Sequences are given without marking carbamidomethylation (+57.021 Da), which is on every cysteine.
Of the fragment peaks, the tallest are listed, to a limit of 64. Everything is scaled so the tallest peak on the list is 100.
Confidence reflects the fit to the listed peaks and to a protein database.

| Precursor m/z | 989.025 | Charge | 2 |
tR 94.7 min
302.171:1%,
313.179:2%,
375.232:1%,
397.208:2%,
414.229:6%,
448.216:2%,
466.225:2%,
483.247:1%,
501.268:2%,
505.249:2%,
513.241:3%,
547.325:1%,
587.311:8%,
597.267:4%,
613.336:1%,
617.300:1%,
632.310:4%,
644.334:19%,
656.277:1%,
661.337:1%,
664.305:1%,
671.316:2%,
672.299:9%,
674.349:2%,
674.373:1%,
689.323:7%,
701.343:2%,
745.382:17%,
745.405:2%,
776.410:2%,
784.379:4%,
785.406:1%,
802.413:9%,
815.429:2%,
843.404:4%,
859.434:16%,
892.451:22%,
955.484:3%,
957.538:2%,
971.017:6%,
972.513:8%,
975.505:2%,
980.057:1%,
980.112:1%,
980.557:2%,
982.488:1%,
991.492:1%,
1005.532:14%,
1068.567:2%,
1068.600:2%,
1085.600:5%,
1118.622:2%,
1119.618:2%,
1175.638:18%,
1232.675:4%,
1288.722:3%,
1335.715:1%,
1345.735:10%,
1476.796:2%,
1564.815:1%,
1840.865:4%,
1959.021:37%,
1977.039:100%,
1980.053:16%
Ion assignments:
mz,ion
302.171,internal LTS
375.232,y3
397.208,b4-NH3
414.229,b4
483.247,b5-H2O
501.268,b5
587.311,y5
632.310,b6
644.334,y6
661.337,a7
671.316,b7-H2O
672.299,b7-NH3
689.323,b7
745.382,y7
802.413,b8
859.434,b9
892.451,y8
955.484,b10-NH3
972.513,b10
1005.532,y9
1068.567,b11-NH3
1085.600,b11
1118.622,y10
1119.618,y10 isotope
1175.638,y11
1232.675,b12
1288.722,y12
1345.735,y13
1476.796,y14
1977.039,prec
Assignment: QALTSMGLGLLFTGPDLSR (very strong)
Mods: none
Molecular formula: C87H145N23O27S
Bond coverage: 12 of 18
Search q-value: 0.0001
Stretches of unproven order: Q1-T4, P15-D16, L17-R19

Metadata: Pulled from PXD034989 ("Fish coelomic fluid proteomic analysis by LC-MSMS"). Digestion enzyme: trypsin. Instrument of acquisition: timsTOF Pro.